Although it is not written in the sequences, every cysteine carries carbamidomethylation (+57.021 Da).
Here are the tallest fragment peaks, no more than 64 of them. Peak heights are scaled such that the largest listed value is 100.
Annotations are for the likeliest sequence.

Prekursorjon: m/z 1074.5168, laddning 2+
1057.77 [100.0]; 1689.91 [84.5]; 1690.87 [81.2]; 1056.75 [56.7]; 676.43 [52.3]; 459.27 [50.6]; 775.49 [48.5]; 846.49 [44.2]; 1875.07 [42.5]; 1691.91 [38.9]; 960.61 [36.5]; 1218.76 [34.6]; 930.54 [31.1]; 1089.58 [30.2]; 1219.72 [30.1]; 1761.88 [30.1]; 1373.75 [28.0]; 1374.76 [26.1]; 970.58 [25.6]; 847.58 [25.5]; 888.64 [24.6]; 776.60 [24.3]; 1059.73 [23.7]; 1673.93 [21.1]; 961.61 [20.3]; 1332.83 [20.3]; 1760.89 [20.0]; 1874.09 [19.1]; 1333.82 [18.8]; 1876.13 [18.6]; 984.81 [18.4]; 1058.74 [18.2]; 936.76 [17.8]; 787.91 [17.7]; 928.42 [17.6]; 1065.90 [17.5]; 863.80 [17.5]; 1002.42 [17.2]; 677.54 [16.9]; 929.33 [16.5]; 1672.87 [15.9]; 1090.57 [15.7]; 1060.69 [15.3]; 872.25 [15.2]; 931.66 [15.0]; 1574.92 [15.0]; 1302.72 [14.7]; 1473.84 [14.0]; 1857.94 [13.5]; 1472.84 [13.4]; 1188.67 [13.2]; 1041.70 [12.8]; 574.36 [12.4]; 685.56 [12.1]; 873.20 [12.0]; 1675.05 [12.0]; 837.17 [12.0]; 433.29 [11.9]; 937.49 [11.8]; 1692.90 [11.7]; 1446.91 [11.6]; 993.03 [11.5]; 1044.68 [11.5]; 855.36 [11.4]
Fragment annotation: y4+ = 459.27 | y5+ +D = 574.36 | y8+ +NNQ = 930.54 | y9+ +E = 1059.73 | y10+ +E = 1188.67 | y11+ +N = 1302.72 | y12+ +A = 1373.75 | y13+ +V = 1472.84 | y16++ +RNE = 936.76 | b3+ +YIR = 433.29 | b5+ +NE = 676.43 | b6+ +V = 775.49 | b7+ +A = 846.49 | b8+ +N = 960.61 | b9+ +E = 1089.58 | b10+ +E = 1218.76 | b11+ +N = 1332.83 | b13+ +NQ = 1574.92 | b13++ = 787.91 | b14+ +D = 1689.91 | b15+ +A = 1760.89 | b16+ +L = 1874.09 | b16++ = 937.49 | b14-NH3+ = 1672.87 | precursor-H2O++ = 1065.90 | b5+ isotope = 677.54 | b6+ isotope = 776.60 | b7+ isotope = 847.58 | y8+ isotope = 931.66 | b8+ isotope = 961.61 | y9+ isotope = 1060.69 | b9+ isotope = 1090.57 | b10+ isotope = 1219.72 | b11+ isotope = 1333.82 | y12+ isotope = 1374.76 | y13+ isotope = 1473.84 | b14+ isotope = 1690.87
Sequence: YIRNEVANEENNQDALQK (confidence 99%)
PTMs: none
Theoretical neutral mass: 2147.0243 Da
Mass error: -2.5 ppm
Bond coverage: 13 of 17
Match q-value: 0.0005
Source protein: Large ribosomal subunit protein bL17 (rplQ, P20277)
Position in protein: 65-82
Neutral mass: 2147.019 Da
Order not fixed by the main ion series: Y1-I2, N4-E5, N12-Q13, Q17-K18

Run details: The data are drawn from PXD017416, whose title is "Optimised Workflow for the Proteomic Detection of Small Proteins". The biological source of the sample is Bacillus subtilis subsp. subtilis str. 168. Conditions of this sample: strain: 168 trp+; material: cells (intracellular proteins); extract: Lys-C digest; method: LTQ Orbitrap Elite, CID. Fragmentation technique: CID. Fragment m/z values are accurate only to about 0.5.